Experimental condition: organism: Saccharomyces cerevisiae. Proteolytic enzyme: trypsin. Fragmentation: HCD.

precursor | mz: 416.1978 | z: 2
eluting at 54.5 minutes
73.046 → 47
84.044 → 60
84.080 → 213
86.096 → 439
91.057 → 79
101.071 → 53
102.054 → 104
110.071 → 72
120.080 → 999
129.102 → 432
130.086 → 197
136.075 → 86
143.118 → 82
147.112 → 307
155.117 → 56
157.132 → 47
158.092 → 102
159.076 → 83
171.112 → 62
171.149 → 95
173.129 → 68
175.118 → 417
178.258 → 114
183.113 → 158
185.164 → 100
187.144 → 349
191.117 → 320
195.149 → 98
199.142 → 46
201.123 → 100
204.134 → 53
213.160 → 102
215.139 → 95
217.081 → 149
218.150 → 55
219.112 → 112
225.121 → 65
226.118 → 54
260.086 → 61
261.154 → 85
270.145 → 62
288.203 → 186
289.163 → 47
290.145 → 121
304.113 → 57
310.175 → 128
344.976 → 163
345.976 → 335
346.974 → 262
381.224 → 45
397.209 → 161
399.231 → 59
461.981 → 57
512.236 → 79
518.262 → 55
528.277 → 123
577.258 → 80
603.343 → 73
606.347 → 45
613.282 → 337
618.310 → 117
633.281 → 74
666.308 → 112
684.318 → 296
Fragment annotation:
imm. K-17 84.080
imm. F 120.080
y1-18 129.102
y1-17 130.086
imm. Y 136.075
y1 147.112
a2 191.117
b2 219.112
internal-TDS 304.113
y2 310.175
y3 397.209
y4 512.236
y5 613.282
y6-18 666.308
y6 684.318
Sequences that fit:
1. FATDSYK: near certain
Mods: none; Elemental formula: C38H54N8O13; Monoisotopic mass: 830.3810 Da; Bond coverage: 6 of 6; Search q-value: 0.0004; Residues whose order the peaks leave open: none